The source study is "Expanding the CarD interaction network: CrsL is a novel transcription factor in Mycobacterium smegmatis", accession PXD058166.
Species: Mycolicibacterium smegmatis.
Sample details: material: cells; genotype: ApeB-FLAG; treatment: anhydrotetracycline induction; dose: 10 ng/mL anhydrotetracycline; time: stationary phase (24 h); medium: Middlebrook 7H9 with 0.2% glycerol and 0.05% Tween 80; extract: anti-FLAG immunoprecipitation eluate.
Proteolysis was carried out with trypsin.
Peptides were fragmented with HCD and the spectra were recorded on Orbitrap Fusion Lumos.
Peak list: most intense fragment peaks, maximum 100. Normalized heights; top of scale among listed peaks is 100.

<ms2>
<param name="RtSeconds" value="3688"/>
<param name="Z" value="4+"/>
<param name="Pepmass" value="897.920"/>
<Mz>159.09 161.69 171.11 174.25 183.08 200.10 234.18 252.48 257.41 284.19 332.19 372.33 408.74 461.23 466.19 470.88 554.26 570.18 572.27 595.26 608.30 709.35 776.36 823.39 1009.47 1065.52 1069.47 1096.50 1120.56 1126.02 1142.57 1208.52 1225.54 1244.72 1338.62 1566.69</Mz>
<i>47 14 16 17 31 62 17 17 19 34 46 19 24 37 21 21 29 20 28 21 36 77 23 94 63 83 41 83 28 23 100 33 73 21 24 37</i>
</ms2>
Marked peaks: y3 at 332.19, y4 at 461.23, y5 at 608.30, y6 at 709.35, y7 at 823.39, y8 at 1009.47, y9 at 1096.50, y10 at 1225.54, y11 at 1338.62, b2 at 200.10, b6 at 572.27, b21++ at 1069.47, b22++ at 1126.02, y10-NH3 at 1208.52, b2-NH3 at 183.08, b6-H2O at 554.26, internal-GL at 171.11, immonium W at 159.09
Top candidate: AQETAAPIAESHGLSIDTDDDLIESWNTFEGQK
Match probability: 90%
Elemental formula: C154H234N40O59
Explained intensity: 61%
Protein: Phosphoglycerate mutase (MSMEI_0944, I7G4H8)
Protein positions: 60-92
Neutral mass: 3587.651 Da
Order taken from the database: A1-Q2, E3-A6, P7-D21, G31-K33